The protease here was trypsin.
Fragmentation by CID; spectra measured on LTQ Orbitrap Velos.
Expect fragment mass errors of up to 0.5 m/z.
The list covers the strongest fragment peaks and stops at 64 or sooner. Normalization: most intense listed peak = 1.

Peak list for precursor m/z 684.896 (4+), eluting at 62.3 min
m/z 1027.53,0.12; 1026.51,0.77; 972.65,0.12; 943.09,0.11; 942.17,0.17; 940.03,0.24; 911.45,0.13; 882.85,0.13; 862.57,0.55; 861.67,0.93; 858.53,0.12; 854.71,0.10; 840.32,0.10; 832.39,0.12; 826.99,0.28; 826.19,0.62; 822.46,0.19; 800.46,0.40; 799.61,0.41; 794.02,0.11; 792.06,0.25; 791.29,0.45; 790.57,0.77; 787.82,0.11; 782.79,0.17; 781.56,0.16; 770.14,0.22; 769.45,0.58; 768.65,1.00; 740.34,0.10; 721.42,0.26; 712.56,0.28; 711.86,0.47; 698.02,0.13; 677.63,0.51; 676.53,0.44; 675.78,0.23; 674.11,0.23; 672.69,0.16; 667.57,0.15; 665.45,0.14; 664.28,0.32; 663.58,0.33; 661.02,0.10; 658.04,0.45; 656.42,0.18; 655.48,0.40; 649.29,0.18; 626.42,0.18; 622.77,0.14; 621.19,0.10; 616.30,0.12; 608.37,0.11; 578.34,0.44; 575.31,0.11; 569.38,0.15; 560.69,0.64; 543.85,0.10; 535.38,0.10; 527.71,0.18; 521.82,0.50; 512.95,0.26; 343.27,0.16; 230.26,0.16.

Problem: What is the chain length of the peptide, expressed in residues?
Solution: 22 residues.

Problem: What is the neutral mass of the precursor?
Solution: 2735.555 Da, i.e. (m/z − 1.00728) × 4.

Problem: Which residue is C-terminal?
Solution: Arginine, R.

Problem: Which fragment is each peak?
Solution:
664.28	y(5)
721.42	y(6)
858.53	y(7)
972.65	y(8)
543.85	y(9)^2
658.04	y(11)^2
791.29	y(14)^2
832.39	b(5)
521.82	b(7)^2
578.34	b(8)^2
655.48	b(10)^2
711.86	b(11)^2
826.19	b(13)^2
940.03	b(15)^2
608.37	a(3)
665.45	y(5) iso1

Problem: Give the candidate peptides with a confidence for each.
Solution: [+229.1629]-HRIPVPILPGLPMNNHGNYIVR 99%

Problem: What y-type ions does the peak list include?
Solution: y5, y6, y7, y8, y9, y11 and y14.